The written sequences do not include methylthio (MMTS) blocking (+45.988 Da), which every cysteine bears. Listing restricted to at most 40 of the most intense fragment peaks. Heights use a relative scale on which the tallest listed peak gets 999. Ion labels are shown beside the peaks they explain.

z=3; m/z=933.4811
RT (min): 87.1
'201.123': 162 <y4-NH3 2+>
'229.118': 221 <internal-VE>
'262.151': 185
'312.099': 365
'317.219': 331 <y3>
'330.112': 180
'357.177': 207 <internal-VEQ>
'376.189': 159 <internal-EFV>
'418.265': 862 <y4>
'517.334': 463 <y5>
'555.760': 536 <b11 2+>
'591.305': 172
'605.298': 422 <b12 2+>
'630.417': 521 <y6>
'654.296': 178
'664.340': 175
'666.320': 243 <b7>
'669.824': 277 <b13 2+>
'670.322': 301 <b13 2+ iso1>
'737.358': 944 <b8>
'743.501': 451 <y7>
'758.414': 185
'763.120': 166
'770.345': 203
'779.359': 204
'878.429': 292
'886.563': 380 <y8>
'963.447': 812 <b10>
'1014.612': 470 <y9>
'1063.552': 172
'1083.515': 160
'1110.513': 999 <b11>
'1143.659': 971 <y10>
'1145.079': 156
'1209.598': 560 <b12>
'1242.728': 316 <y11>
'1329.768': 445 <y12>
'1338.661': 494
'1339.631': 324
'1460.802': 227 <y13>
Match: SAAIHADAPEFVEMSVEQE(me)ILVTGIK (prob. 90%)
PTMs: methylation on E19 | Precursor error: +0.2 ppm | Explained intensity: 76% | Backbone bonds with an ion: 16 of 25 | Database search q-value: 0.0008 | Source protein: H(+)-transporting two-sector ATPase (LOC103506594, A0A1S3CWJ4) | Residues: 156-181 | Measured neutral mass: 2797.421 Da

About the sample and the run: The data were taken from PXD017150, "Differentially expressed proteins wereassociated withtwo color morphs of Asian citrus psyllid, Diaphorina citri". The biological material was derived from Diaphorina citri. Digested with trypsin. The mass spectrometer used for acquisition was Q Exactive.